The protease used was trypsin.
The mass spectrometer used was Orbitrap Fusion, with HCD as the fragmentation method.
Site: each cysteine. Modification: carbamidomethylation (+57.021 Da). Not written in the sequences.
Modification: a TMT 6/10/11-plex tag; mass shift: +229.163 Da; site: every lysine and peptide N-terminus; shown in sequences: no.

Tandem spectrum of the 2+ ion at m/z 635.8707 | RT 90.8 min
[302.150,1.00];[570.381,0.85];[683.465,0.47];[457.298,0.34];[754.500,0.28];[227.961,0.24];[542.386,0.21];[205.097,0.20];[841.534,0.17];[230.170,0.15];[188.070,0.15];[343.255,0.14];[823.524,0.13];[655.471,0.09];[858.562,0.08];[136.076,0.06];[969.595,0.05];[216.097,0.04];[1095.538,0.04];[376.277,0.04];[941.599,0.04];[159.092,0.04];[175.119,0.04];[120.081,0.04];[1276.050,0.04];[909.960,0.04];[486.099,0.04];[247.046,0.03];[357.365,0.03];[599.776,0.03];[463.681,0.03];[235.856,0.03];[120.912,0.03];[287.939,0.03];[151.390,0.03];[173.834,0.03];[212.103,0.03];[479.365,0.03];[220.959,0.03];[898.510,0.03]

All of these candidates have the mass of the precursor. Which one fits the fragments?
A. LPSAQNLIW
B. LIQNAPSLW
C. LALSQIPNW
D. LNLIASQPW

Answer: D
In terms of matched b and y ions, the counts are 2 for A, 2 for B, 2 for C and 9 for D.

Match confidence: very high, 99%
Peak annotations:
205.097 → y1
302.150 → y2
343.255 → b1
457.298 → b2
570.381 → b3
683.465 → b4
754.500 → b5
841.534 → b6
969.595 → b7
823.524 → b6-H2O
542.386 → a3
655.471 → a4
941.599 → a7
216.097 → internal SQ
159.092 → immonium W
230.170 → intact tag